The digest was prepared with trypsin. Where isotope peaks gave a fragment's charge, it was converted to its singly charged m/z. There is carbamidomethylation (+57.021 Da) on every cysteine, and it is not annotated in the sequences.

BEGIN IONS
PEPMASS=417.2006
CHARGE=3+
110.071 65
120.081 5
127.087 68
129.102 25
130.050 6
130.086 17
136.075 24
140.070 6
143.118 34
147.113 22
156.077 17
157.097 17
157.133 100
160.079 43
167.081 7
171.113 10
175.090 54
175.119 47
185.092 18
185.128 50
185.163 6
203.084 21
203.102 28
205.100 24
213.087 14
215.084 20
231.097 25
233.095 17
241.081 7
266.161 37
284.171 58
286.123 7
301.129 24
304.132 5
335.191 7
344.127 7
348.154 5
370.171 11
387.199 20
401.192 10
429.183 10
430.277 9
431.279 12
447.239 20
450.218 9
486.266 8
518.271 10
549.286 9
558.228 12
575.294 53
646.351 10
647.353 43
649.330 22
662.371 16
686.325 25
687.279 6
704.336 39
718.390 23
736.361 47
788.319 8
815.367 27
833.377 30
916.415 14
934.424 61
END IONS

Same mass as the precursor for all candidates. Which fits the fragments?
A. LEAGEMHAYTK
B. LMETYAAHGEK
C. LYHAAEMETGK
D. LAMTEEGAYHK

D

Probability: 99%
Annotated peaks:
110.071 immonium H
129.102 y1-H2O
130.086 y1-NH3
136.075 immonium Y
147.113 y1
157.133 a2
175.090 internal AM-CO
185.128 b2
203.084 internal AM
203.102 internal TE-CO
205.100 internal MT-CO
213.087 internal TE-H2O
215.084 internal MT-H2O
231.097 internal TE
233.095 internal MT
266.161 y2-H2O
284.171 y2
286.123 internal AMT-H2O
301.129 internal YH
304.132 internal AMT
447.239 y3
518.271 y4
575.294 y5
686.325 y6-H2O
704.336 y6
815.367 y7-H2O
833.377 y7
916.415 y8-H2O
934.424 y8